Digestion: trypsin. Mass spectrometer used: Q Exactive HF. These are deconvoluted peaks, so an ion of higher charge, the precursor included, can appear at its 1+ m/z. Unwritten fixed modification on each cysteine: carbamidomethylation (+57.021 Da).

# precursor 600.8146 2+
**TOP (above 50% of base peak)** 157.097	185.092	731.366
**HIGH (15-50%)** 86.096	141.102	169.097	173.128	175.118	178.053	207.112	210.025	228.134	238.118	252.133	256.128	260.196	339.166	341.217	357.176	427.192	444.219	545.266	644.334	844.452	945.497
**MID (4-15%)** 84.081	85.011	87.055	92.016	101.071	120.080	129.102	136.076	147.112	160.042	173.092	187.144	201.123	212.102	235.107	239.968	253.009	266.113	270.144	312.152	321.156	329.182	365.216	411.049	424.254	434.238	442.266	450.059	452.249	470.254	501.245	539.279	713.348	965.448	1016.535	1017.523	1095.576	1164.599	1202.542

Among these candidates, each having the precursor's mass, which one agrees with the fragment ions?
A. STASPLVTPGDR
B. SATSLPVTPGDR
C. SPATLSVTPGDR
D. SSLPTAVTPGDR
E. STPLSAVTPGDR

Option C: SPATLSVTPGDR.

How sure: almost certain, 99%
Fragment annotation:
86.096	imm(L/I)
141.102	PA-CO internal
157.097	a2
169.097	PA internal
173.092	AT internal
173.128	LS-CO internal
175.118	y1
185.092	b2
201.123	LS internal
228.134	a3
238.118	b3-H2O
252.133	PAT-H2O internal
256.128	b3
270.144	PAT internal
329.182	a4
339.166	b4-H2O
357.176	b4
427.192	y4-NH3
444.219	y4
452.249	b5-H2O
539.279	b6-H2O
545.266	y5
644.334	y6
713.348	y7-H2O
731.366	y7
844.452	y8
945.497	y9
1016.535	y10
1095.576	y11-H2O